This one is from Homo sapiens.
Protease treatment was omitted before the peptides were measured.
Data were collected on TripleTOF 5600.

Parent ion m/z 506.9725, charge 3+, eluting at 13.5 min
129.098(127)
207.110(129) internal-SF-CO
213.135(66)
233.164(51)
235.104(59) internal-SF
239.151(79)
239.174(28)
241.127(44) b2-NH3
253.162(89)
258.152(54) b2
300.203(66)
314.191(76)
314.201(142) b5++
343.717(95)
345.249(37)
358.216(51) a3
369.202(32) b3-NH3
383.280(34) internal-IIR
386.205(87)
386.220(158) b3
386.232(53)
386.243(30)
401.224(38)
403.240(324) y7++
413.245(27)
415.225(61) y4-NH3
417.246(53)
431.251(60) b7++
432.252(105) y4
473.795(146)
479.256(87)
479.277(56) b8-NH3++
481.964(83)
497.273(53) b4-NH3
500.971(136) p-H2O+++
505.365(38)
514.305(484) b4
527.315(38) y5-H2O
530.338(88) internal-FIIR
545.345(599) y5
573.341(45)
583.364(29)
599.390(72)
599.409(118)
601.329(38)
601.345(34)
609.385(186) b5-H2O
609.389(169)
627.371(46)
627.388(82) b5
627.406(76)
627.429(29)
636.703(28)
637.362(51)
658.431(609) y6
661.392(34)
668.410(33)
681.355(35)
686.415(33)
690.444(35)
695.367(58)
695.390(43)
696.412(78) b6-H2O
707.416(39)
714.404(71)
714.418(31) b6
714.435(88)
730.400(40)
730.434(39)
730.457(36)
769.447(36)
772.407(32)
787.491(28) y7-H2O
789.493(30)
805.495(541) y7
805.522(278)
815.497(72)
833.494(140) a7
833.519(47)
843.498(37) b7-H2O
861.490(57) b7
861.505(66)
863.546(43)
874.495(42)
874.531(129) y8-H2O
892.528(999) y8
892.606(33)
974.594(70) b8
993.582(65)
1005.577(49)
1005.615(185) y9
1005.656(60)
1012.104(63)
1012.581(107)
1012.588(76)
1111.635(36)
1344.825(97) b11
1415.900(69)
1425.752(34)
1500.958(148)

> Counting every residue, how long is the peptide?
Its length is 13 residues.

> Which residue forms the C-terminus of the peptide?
G, that is, glycine.

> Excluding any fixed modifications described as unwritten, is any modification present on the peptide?
The answer is no.

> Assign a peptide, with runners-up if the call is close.
RTQKLSFIIRTVG
Confidence: 0.99

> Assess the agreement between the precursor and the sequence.
The expected m/z is 506.9753, making the error -5.6 ppm.